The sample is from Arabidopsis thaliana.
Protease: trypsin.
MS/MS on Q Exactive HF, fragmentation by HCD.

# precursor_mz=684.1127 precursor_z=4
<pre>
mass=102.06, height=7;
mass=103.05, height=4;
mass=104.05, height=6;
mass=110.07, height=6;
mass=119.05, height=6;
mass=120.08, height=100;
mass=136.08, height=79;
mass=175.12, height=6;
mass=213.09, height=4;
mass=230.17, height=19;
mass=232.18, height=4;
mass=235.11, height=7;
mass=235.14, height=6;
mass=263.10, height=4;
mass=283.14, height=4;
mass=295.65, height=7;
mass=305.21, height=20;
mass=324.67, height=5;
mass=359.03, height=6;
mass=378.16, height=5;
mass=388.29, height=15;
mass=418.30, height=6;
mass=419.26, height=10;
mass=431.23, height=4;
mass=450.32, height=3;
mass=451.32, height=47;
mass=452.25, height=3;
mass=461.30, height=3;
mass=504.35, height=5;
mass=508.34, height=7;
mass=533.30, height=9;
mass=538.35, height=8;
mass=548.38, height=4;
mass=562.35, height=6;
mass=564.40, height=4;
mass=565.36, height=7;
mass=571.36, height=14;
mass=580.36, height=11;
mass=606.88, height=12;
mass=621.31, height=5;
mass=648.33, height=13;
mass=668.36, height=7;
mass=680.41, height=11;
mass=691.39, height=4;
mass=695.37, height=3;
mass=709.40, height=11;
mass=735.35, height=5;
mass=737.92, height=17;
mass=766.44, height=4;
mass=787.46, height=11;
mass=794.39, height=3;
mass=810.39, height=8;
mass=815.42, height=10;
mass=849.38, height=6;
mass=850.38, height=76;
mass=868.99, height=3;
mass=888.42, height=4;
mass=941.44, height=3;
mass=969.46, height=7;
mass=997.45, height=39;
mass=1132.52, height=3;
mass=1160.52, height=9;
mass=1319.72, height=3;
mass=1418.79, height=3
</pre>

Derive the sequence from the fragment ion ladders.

Precursor m/z = 684.1127, charge = 4+, neutral mass = 2732.422 Da.

y series, read from the C-terminus, beginning at water plus a proton (19.018):
y1 451.32: +432.30 = K(+304.21)
y2 580.36: +129.04 = E
y3 709.40: +129.04 = E
Last y ion to whole peptide (MH+): 2024.03 = unidentified residues

For the b series, read from the N-terminus and start from a proton (1.007):
b1 419.26: +418.25 = N with the terminal +304.21
b2 533.30: +114.04 = N
b3 648.33: +115.03 = D
b4 735.35: +87.02 = S
b5 850.38: +115.03 = D
b6 997.45: +147.07 = F
b7 1160.52: +163.07 = Y

Given the precursor mass, the b ion at 1160.52 and the y ion at 709.40 break bonds that are 864.52 apart: unidentified residues

Together the steps give (+304.21)-NNDSDFY<864.52>EEK(+304.21), with each open stretch written as its mass.

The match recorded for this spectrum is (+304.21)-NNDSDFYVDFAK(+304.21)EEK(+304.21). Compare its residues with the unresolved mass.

864.52 = VDFAK(+304.21) (calculated 864.503)
Calculated mass 2732.412 Da; observed 2732.422 Da.

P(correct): 99%
Assignments: 120.08 is imm F, 136.08 is imm Y, 850.38 is b5, 451.32 is y1, 997.45 is b6, 305.21 is intact tag, 737.92 is y7^2+, 571.36 is y4^2+, 648.33 is b3, 606.88 is y5^2+, 580.36 is y2, 680.41 is y6^2+, 709.40 is y3, 787.46 is y8^2+, 419.26 is b1, 533.30 is b2, 1160.52 is b7, 235.11 is int DF-28, 969.46 is a6, 102.06 is imm E, 562.35 is y2-18, 378.16 is int YVD, 735.35 is b4, 504.35 is int AK(+304.21), 691.39 is y3-18, 766.44 is int DFAK(+304.21), 263.10 is int DF, 1132.52 is a7, 868.99 is y9^2+